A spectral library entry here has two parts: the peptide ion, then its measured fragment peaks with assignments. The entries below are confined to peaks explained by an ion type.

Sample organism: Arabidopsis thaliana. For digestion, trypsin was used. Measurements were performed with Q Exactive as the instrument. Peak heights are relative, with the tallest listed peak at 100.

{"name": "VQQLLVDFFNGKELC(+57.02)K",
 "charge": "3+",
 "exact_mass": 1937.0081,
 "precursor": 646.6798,
 "mz": [356.194,420.224,469.273,498.253,549.271,571.785,629.301,678.843,734.387,735.382,782.910,791.923,831.411,846.945,848.432,855.952,911.472,978.469,995.484,1142.573,1240.562,1257.595,1356.667,1469.749],
 "height": [9.8,5.9,3.5,10.1,15.1,14.6,30.2,34.7,21.4,39.1,3.3,23.8,5.8,38.0,38.8,14.6,9.7,6.1,34.2,39.5,15.0,100.0,59.8,31.3],
 "annotation": ["b3","y3","b4","y8++","y4","y9++","y10++","y11++","y6","y12++","y13-H2O++","y13++","y7-NH3","y14-H2O++","y7","y14++","y15-NH3++","y8-NH3","y8","y9","y10-NH3","y10","y11","y12"]}
Estimated confidence: 0.99